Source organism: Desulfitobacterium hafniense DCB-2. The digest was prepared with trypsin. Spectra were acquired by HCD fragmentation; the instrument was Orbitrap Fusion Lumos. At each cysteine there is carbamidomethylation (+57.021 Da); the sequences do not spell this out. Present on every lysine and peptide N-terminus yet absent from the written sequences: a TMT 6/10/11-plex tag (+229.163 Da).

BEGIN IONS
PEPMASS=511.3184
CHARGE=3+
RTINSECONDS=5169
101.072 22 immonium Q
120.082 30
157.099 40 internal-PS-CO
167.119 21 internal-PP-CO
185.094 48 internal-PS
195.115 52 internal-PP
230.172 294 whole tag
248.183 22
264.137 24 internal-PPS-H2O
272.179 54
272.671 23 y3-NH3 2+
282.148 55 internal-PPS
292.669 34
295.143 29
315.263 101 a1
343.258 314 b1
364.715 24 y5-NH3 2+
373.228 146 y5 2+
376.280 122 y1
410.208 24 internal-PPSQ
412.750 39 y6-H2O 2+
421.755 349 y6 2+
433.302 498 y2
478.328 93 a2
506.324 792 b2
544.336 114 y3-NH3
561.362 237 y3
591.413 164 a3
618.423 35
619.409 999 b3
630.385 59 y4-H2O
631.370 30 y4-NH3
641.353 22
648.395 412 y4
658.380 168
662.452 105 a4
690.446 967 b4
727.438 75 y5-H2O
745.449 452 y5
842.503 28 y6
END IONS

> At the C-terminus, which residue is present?
That is lysine (K).

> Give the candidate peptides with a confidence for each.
{"LYLAPPSQGK": 0.99}

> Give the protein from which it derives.
Rqc2 homolog RqcH (rqcH, B8FSE3), residues 161 to 170.

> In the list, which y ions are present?
y1, y2, y3, y4, y5 and y6.

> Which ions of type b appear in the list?
b1, b2, b3 and b4.